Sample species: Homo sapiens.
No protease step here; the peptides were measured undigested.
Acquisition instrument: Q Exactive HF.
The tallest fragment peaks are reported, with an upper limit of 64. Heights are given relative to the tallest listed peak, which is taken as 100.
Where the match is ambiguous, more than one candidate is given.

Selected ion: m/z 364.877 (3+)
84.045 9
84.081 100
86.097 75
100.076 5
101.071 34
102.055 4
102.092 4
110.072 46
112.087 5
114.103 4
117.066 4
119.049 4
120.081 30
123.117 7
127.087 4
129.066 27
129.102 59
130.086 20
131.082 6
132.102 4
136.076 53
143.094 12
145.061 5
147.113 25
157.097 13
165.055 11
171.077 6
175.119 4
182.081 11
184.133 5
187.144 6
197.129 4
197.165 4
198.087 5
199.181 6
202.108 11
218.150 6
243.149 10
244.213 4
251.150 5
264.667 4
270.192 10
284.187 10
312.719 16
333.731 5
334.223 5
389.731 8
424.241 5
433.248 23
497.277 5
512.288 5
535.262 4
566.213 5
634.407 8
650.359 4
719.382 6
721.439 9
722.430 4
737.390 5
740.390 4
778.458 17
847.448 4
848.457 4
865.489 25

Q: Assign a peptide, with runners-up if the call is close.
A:
1) VGASGSFRLAK [near certain]

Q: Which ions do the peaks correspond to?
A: 147.113 y1 | 218.150 y2 | 634.407 y5 | 721.439 y6 | 778.458 y7 | 389.731 y7++ | 865.489 y8 | 433.248 y8++ | 497.277 y10++ | 157.097 b2 | 130.086 y1-NH3 | 848.457 y8-NH3 | 424.241 y8-H2O++ | 129.102 a2 | 84.081 Imm-K-NH3 | 86.097 Imm-L/I | 112.087 Imm-R-NH3 | 120.081 Imm-F

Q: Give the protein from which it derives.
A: Histone H1.0 (H1-0, P07305), residues 87 to 97.

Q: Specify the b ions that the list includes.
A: b2.

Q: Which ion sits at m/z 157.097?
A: The peak at m/z 157.097 is assigned to b2, which represents the first 2 residues (VG), charge 1+.